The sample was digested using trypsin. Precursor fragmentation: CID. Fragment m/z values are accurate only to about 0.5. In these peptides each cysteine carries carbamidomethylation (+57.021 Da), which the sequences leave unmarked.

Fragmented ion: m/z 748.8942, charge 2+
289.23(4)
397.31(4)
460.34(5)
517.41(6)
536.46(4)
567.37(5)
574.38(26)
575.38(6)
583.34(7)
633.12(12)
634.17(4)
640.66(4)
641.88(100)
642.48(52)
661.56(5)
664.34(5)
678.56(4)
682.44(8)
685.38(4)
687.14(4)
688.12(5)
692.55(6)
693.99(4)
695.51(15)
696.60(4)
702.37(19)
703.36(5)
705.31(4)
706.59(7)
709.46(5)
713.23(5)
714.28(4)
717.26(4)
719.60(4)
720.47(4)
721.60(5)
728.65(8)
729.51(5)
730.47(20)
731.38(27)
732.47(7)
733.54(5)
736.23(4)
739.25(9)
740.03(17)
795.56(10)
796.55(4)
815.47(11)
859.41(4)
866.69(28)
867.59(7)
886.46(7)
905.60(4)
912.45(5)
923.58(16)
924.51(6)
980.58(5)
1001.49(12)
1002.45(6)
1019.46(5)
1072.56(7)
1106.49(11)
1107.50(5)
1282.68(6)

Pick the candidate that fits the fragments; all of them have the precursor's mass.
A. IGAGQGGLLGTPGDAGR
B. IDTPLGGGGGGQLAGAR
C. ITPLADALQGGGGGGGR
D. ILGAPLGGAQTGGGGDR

ITPLADALQGGGGGGGR, listed as C.

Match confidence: confident, 99%
Annotation:
mz,ion
641.88,y15²⁺
574.38,y8
702.37,y9
740.03,p-H2O²⁺
923.58,b9
633.12,y15-H2O²⁺
1001.49,y12
815.47,y10
795.56,b8
682.44,b7
1072.56,y13
583.34,a6
886.46,y11
517.41,y7
692.55,y16²⁺
924.51,b9 isotope
575.38,y8 isotope
1282.68,y15
1002.45,y12 isotope
703.36,y9 isotope
664.34,b7-H2O
460.34,y6
980.58,b10
289.23,y3
397.31,a4
685.38,y9-NH3
905.60,b9-H2O
796.55,b8 isotope